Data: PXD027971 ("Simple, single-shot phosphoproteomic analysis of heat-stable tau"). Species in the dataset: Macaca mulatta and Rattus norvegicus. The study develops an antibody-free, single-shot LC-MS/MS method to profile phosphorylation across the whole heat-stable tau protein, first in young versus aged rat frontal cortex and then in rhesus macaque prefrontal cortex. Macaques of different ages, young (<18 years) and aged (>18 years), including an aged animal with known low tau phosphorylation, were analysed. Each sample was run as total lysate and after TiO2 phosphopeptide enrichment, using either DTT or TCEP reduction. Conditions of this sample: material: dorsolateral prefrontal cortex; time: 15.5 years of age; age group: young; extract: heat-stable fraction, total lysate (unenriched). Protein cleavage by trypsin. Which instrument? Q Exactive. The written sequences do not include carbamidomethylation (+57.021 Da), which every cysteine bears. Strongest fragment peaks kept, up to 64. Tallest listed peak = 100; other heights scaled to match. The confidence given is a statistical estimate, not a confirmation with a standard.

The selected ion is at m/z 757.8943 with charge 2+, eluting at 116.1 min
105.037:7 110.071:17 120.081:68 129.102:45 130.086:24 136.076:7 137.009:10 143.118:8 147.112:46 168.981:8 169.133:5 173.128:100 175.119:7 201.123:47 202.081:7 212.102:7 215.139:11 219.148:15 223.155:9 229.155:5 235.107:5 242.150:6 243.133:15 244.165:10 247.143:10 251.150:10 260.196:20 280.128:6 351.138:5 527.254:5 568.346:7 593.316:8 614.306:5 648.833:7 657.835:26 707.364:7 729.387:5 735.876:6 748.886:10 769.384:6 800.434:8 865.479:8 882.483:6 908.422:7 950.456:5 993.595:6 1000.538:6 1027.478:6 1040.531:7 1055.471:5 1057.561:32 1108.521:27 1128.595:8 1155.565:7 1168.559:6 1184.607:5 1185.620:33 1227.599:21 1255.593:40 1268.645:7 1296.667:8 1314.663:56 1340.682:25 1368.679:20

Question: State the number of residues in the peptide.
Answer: 14 amino acid residues.

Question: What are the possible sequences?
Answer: {"FVLDSAILEGGHEK": "high, 99%"}

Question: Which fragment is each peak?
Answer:
immonium H 110.071
immonium F 120.081
y1-18 129.102
y1-17 130.086
y1 147.112
a2 219.148
b2 247.143
y5 527.254
parent-18^2 748.886
y7 769.384
y10 1040.531
y11 1155.565
y12 1268.645
a13 1340.682
b13 1368.679

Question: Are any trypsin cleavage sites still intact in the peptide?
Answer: Zero.

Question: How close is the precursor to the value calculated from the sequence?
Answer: We calculate m/z 757.8961, so the error is -2.4 ppm.

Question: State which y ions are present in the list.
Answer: y1, y5, y7, y10, y11 and y12.